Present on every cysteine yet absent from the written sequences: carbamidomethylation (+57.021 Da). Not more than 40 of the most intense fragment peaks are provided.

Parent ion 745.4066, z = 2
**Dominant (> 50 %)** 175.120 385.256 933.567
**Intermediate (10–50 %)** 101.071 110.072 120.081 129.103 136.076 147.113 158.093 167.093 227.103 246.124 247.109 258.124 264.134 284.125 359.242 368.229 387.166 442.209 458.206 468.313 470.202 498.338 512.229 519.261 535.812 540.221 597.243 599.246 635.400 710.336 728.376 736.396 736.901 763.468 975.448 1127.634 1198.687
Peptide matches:
1) QYAGHGLQHLPLR (99%)
Modifications: none
Theoretical neutral mass: 1488.7950 Da
Mass error: +2.5 ppm
Cleavages seen: 9 of 12
Protein's organism: Neurospora crassa
Stretches of unproven order: Q1-Y2, G6-L7, P11-L12
What each peak is: a1 at 101.07, imm H at 110.07, imm Y at 136.08, y1-NH3 at 158.09, y1 at 175.12, a2 at 264.13, y3-NH3 at 368.23, y3 at 385.26, y4 at 498.34, y9²⁺ at 535.81, b5-NH3 at 540.22, b6-NH3 at 597.24, y5 at 635.40, b7-NH3 at 710.34, parent-H2O²⁺ at 736.40, parent-NH3²⁺ at 736.90, y6 at 763.47, y8 at 933.57, b9-NH3 at 975.45, y10 at 1127.63, y11 at 1198.69

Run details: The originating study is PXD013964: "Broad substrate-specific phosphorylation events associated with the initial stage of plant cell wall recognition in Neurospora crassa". The sample was sourced from Neurospora crassa. Sample conditions: strain: FGSC 2489; genotype: wild type; medium: Vogel's salts, pre-grown on 2% sucrose; treatment: cellobiose; dose: 0.5%; time: 2 minute. The peptides result from digestion with trypsin. What were the spectra measured on? Q Exactive.